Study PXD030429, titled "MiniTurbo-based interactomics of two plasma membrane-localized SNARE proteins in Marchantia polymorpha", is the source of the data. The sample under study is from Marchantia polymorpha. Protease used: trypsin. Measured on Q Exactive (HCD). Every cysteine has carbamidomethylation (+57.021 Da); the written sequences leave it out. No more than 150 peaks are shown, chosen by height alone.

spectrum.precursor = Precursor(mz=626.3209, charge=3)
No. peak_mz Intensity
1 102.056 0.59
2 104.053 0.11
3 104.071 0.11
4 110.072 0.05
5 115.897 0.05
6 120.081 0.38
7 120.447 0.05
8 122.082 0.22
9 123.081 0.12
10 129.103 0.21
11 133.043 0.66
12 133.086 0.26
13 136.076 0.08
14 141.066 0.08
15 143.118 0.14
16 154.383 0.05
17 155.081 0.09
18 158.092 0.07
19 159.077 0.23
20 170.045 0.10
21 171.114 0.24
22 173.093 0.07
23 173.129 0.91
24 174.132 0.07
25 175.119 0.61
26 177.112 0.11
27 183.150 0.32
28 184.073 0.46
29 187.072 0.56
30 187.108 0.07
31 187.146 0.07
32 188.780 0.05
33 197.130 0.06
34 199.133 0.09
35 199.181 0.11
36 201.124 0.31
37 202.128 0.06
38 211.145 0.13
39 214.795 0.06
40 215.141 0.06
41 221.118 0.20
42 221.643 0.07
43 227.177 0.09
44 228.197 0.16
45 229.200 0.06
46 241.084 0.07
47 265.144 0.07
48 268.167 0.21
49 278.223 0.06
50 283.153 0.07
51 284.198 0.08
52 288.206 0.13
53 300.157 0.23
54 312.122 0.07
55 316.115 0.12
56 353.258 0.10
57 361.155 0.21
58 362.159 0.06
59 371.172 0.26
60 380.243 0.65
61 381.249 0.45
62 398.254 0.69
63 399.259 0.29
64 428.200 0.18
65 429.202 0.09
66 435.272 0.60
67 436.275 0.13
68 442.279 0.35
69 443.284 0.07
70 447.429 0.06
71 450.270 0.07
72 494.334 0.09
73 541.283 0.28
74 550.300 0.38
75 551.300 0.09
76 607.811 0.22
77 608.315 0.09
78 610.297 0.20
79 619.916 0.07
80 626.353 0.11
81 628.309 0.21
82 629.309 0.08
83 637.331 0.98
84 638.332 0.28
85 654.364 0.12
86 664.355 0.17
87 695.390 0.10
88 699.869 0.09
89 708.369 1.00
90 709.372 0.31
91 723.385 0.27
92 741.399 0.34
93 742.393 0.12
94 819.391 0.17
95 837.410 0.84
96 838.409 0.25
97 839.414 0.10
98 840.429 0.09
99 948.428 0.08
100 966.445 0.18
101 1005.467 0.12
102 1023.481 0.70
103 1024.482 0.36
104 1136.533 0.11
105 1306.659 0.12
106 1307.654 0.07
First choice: SICPIGLLGEEASDFIR
Conf.: very high
Formula: C82H133N21O27S | Error: +0.4 ppm | Matched intensity: 67% | Bonds covered: 14 of 16 | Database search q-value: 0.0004 | Order taken from the database: S1-I2, P4-I5
Peak labels: 175.12 (y1); 288.21 (y2); 435.27 (y3); 550.30 (y4); 637.33 (y5); 708.37 (y6); 837.41 (y7); 966.45 (y8); 1023.48 (y9); 1306.66 (y12); 201.12 (b2); 361.16 (b3); 628.31 (b6); 741.40 (b7); 158.09 (y1-NH3); 819.39 (y7-H2O); 1005.47 (y9-H2O); 610.30 (b6-H2O); 723.39 (b7-H2O); 173.13 (a2); 141.07 (internal AS-H2O); 143.12 (internal IG-CO); 159.08 (internal AS); 171.11 (internal IG); 183.15 (internal PI-CO); 187.07 (internal GE); 199.18 (internal LL-CO); 211.15 (internal PI); 227.18 (internal LL); 268.17 (internal PIG); 284.20 (internal IGL); 300.16 (internal LGE); 316.12 (internal GEE); 381.25 (internal PIGL); 428.20 (internal CPIG); 429.20 (internal LGEE); 494.33 (internal PIGLL); 102.06 (imm E); 120.08 (imm F); 133.04 (imm C(cam)); 174.13 (a2+i); 202.13 (b2+i); 362.16 (b3+i); 436.28 (y3+i); 551.30 (y4+i); 629.31 (b6+i); 638.33 (y5+i); 709.37 (y6+i); 838.41 (y7+i); 839.41 (y7+2i); 1024.48 (y9+i); 1307.65 (y12+i)